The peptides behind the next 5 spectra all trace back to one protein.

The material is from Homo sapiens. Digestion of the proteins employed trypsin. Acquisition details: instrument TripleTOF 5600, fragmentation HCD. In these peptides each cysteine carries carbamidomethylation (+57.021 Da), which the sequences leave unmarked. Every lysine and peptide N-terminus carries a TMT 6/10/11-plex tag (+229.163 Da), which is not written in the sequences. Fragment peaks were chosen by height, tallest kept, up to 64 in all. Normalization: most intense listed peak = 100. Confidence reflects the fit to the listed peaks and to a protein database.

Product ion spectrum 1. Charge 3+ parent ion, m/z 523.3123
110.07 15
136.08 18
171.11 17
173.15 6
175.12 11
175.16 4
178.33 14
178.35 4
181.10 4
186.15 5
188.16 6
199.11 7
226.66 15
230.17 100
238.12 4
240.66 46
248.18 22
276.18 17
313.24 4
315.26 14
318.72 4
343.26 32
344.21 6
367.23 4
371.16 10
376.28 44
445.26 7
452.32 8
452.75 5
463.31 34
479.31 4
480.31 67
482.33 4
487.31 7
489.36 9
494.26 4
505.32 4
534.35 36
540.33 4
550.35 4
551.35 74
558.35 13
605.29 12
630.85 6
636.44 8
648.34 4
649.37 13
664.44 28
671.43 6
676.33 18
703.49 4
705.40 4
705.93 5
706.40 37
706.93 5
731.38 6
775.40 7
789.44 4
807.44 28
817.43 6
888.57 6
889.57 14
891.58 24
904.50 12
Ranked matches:
1. IHALPTGDASK: high, 99%
Labelled peaks:
110.07 15 imm(H)
136.08 18 ?
171.11 17 PT-28 internal
173.15 6 ?
175.12 11 ?
175.16 4 ?
178.33 14 ?
178.35 4 ?
181.10 4 PT-18 internal
186.15 5 ?
188.16 6 ?
199.11 7 PT internal
226.66 15 ?
230.17 100 cleaved tag
238.12 4 ?
240.66 46 b2^2+
248.18 22 ?
276.18 17 b3^2+
313.24 4 ?
315.26 14 a1
318.72 4 ?
343.26 32 b1
344.21 6 ?
367.23 4 ?
371.16 10 PTGD internal
376.28 44 y1
445.26 7 ?
452.32 8 a2
452.75 5 y7^2+
463.31 34 y2
479.31 4 ?
480.31 67 b2
482.33 4 ?
487.31 7 ?
489.36 9 ?
494.26 4 ?
505.32 4 ?
534.35 36 y3
540.33 4 ?
550.35 4 ?
551.35 74 b3
558.35 13 ?
605.29 12 ?
630.85 6 ?
636.44 8 a4
648.34 4 ?
649.37 13 y4
664.44 28 b4
671.43 6 ?
676.33 18 ?
703.49 4 ?
705.40 4 ?
705.93 5 ?
706.40 37 y5
706.93 5 ?
731.38 6 ?
775.40 7 ?
789.44 4 y6-18
807.44 28 y6
817.43 6 ?
888.57 6 ?
889.57 14 ?
891.58 24 ?
904.50 12 y7

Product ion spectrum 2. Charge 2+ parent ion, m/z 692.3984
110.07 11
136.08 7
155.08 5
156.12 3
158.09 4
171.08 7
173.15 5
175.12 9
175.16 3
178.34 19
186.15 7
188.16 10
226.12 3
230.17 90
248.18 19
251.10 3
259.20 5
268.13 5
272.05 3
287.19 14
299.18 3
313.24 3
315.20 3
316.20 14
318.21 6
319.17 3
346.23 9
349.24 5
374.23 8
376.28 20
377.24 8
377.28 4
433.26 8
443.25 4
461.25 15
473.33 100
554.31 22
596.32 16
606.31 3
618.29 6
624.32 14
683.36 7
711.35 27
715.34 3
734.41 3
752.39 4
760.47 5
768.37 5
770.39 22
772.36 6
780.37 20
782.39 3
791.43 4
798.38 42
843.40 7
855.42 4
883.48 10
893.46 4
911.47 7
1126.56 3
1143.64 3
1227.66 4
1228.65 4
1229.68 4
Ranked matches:
1. GSSYSSIPK: high, 99%
Labelled peaks:
110.07 11 ?
136.08 7 imm(Y)
155.08 5 ?
156.12 3 ?
158.09 4 ?
171.08 7 ?
173.15 5 ?
175.12 9 ?
175.16 3 ?
178.34 19 ?
186.15 7 ?
188.16 10 ?
226.12 3 ?
230.17 90 cleaved tag
248.18 19 ?
251.10 3 SY internal
259.20 5 a1
268.13 5 ?
272.05 3 ?
287.19 14 b1
299.18 3 ?
313.24 3 ?
315.20 3 ?
316.20 14 ?
318.21 6 ?
319.17 3 ?
346.23 9 a2
349.24 5 ?
374.23 8 b2
376.28 20 y1
377.24 8 ?
377.28 4 ?
433.26 8 a3
443.25 4 b3-18
461.25 15 b3
473.33 100 y2
554.31 22 ?
596.32 16 a4
606.31 3 b4-18
618.29 6 ?
624.32 14 b4
683.36 7 a5
711.35 27 b5
715.34 3 ?
734.41 3 ?
752.39 4 ?
760.47 5 y5
768.37 5 ?
770.39 22 a6
772.36 6 ?
780.37 20 b6-18
782.39 3 ?
791.43 4 ?
798.38 42 b6
843.40 7 ?
855.42 4 ?
883.48 10 a7
893.46 4 b7-18
911.47 7 b7
1126.56 3 ?
1143.64 3 ?
1227.66 4 ?
1228.65 4 ?
1229.68 4 ?

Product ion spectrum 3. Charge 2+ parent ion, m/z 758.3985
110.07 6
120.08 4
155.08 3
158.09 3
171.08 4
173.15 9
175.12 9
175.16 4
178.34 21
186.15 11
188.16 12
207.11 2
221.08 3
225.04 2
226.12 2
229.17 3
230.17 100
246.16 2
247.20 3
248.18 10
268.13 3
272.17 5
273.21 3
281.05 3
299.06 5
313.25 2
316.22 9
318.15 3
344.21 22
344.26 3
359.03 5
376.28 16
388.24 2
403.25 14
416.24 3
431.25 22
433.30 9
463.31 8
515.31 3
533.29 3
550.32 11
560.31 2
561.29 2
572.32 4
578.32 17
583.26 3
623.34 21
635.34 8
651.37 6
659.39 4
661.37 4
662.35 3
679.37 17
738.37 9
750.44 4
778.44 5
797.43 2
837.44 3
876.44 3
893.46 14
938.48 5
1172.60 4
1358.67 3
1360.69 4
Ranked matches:
1. NSFTVDCSK: high, 99%
Labelled peaks:
110.07 6 ?
120.08 4 imm(F)
155.08 3 ?
158.09 3 ?
171.08 4 ?
173.15 9 ?
175.12 9 ?
175.16 4 ?
178.34 21 ?
186.15 11 ?
188.16 12 ?
207.11 2 ?
221.08 3 ?
225.04 2 ?
226.12 2 ?
229.17 3 ?
230.17 100 cleaved tag
246.16 2 ?
247.20 3 ?
248.18 10 ?
268.13 3 ?
272.17 5 ?
273.21 3 ?
281.05 3 ?
299.06 5 ?
313.25 2 ?
316.22 9 a1
318.15 3 ?
344.21 22 b1
344.26 3 ?
359.03 5 ?
376.28 16 y1
388.24 2 ?
403.25 14 a2
416.24 3 ?
431.25 22 b2
433.30 9 ?
463.31 8 y2
515.31 3 ?
533.29 3 ?
550.32 11 a3
560.31 2 b3-18
561.29 2 b3-17
572.32 4 ?
578.32 17 b3
583.26 3 ?
623.34 21 y3
635.34 8 ?
651.37 6 a4
659.39 4 ?
661.37 4 ?
662.35 3 ?
679.37 17 b4
738.37 9 y4
750.44 4 a5
778.44 5 b5
797.43 2 ?
837.44 3 y5
876.44 3 b6-17
893.46 14 b6
938.48 5 ?
1172.60 4 y8
1358.67 3 ?
1360.69 4 ?

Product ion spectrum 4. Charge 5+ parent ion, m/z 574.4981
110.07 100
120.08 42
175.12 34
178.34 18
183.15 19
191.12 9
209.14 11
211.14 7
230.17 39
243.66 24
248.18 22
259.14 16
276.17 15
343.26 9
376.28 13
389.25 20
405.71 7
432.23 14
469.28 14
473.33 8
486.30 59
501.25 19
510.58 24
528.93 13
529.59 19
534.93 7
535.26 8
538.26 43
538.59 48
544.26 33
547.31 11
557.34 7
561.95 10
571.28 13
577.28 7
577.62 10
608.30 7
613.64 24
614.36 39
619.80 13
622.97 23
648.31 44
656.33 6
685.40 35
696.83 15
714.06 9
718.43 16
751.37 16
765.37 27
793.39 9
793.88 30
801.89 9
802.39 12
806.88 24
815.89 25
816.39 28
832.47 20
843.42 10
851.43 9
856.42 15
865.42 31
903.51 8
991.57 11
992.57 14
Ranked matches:
1. CTYRPAMEGPHTVHVAFAGAPITR: high, 99%
Labelled peaks:
110.07 100 imm(H)
120.08 42 imm(F)
175.12 34 y1
178.34 18 ?
183.15 19 PI-28 internal
191.12 9 ?
209.14 11 ?
211.14 7 PI internal
230.17 39 cleaved tag
243.66 24 y4^2+
248.18 22 ?
259.14 16 y2-17
276.17 15 y2
343.26 9 ?
376.28 13 ?
389.25 20 y3
405.71 7 b4^2+
432.23 14 ?
469.28 14 y4-17
473.33 8 ?
486.30 59 y4
501.25 19 ?
510.58 24 b11^3+
528.93 13 ?
529.59 19 ?
534.93 7 ?
535.26 8 ?
538.26 43 ?
538.59 48 ?
544.26 33 b12^3+
547.31 11 ?
557.34 7 y5
561.95 10 ?
571.28 13 ?
577.28 7 b13^3+
577.62 10 b13^3+ iso1
608.30 7 ?
613.64 24 ?
614.36 39 y6
619.80 13 b8^2+
622.97 23 b14^3+
648.31 44 b9^2+
656.33 6 ?
685.40 35 y7
696.83 15 b10^2+
714.06 9 ?
718.43 16 ?
751.37 16 ?
765.37 27 b11^2+
793.39 9 b4-17
793.88 30 ?
801.89 9 ?
802.39 12 ?
806.88 24 b12-18^2+
815.89 25 b12^2+
816.39 28 b12^2+ iso1
832.47 20 y8
843.42 10 ?
851.43 9 ?
856.42 15 b13-18^2+
865.42 31 b13^2+
903.51 8 y9
991.57 11 ?
992.57 14 ?

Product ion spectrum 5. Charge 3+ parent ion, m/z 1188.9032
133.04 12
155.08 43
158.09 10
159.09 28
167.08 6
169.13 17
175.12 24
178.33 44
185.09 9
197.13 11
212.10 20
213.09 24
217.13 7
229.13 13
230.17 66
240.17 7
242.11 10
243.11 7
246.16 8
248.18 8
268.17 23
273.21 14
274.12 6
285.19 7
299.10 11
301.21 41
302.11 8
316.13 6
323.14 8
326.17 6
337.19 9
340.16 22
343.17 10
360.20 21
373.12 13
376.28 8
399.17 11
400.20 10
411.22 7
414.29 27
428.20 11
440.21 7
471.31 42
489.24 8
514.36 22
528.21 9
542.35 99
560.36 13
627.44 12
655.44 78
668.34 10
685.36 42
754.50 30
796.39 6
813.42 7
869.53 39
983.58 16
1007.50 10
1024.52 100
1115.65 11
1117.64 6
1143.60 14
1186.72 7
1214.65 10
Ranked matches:
1. ALGALVDNCAPGLCPDWEAWDPNQPVENAR: high, 99%
Labelled peaks:
133.04 12 imm(C(cam))
155.08 43 PG internal
158.09 10 y1-17
159.09 28 imm(W)
167.08 6 ?
169.13 17 PV-28 internal
175.12 24 y1
178.33 44 ?
185.09 9 PD-28 internal
197.13 11 PV internal
212.10 20 PN internal
213.09 24 PD internal
217.13 7 ?
229.13 13 y2-17
230.17 66 cleaved tag
240.17 7 ?
242.11 10 ?
243.11 7 NQ internal
246.16 8 y2
248.18 8 ?
268.17 23 PGL internal
273.21 14 a1
274.12 6 DW-28 internal
285.19 7 ?
299.10 11 ?
301.21 41 b1
302.11 8 DW internal
316.13 6 WE internal
323.14 8 ?
326.17 6 PVE internal
337.19 9 ?
340.16 22 PNQ internal
343.17 10 y3-17
360.20 21 y3
373.12 13 CPD internal
376.28 8 ?
399.17 11 PDW internal
400.20 10 ?
411.22 7 ?
414.29 27 b2
428.20 11 PGLC internal
440.21 7 PVEN internal
471.31 42 b3
489.24 8 y4
514.36 22 a4
528.21 9 PDWE internal
542.35 99 b4
560.36 13 ?
627.44 12 a5
655.44 78 b5
668.34 10 y6-17
685.36 42 y6
754.50 30 b6
796.39 6 y7-17
813.42 7 y7
869.53 39 b7
983.58 16 b8
1007.50 10 y9-17
1024.52 100 y9
1115.65 11 ?
1117.64 6 ?
1143.60 14 b9
1186.72 7 ?
1214.65 10 b10

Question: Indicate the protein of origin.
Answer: Filamin-C (FLNC, Q14315).